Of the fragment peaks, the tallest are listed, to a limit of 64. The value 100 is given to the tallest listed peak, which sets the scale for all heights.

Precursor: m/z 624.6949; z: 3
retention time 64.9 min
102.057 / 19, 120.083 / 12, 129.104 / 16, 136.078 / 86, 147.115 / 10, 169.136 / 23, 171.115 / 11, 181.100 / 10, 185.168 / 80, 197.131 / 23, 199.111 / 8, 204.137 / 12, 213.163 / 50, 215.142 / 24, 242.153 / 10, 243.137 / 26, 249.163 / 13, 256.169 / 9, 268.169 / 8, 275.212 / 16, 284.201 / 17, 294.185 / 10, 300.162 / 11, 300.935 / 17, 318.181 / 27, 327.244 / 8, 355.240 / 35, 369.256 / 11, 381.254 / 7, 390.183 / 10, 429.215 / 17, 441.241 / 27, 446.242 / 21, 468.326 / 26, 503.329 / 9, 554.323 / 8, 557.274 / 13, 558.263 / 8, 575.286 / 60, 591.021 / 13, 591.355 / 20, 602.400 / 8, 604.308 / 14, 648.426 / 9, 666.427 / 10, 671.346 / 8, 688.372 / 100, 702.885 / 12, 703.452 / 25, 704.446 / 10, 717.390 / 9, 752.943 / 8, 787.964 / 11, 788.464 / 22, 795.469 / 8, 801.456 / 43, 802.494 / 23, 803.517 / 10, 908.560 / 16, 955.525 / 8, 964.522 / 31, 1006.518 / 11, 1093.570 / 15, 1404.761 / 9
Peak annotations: 147.115 -> y1 +K, 204.137 -> y2 +G, 318.181 -> y3 +N, 446.242 -> y4 +Q, 575.286 -> y5 +E, 688.372 -> y6 +L, 801.456 -> y7 +I, 964.522 -> y8 +Y, 1093.570 -> y9 +E, 1404.761 -> y12 +PTL, 702.885 -> y12^2+, 213.163 -> b2 +IV, 284.201 -> b3 +A, 355.240 -> b4 +A, 468.326 -> b5 +L, 666.427 -> b7 +PT, 908.560 -> b9 +LE, 129.104 -> y1-H2O, 429.215 -> y4-NH3, 557.274 -> y5-H2O, 558.263 -> y5-NH3, 671.346 -> y6-NH3, 185.168 -> a2, 327.244 -> a4, 171.115 -> int VA, 181.100 -> int PT-H2O, 197.131 -> int TL-H2O, 199.111 -> int PT, 215.142 -> int TL, 242.153 -> int VAA, 243.137 -> int LE, 256.169 -> int AAL, 441.241 -> int PTLE, 604.308 -> int PTLEY, 717.390 -> int PTLEYI, 102.057 -> immonium E, 136.078 -> immonium Y
Best candidate: IVAALPTLEYILEQNGK - 0.50; or IVAALPTIEYILEQNGK - 0.50
Measured neutral mass: 1871.063 Da

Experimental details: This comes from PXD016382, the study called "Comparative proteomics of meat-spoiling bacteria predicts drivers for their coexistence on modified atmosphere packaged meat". Protease: trypsin. Fragmentation was carried out by HCD, with Q Exactive HF-X as the instrument.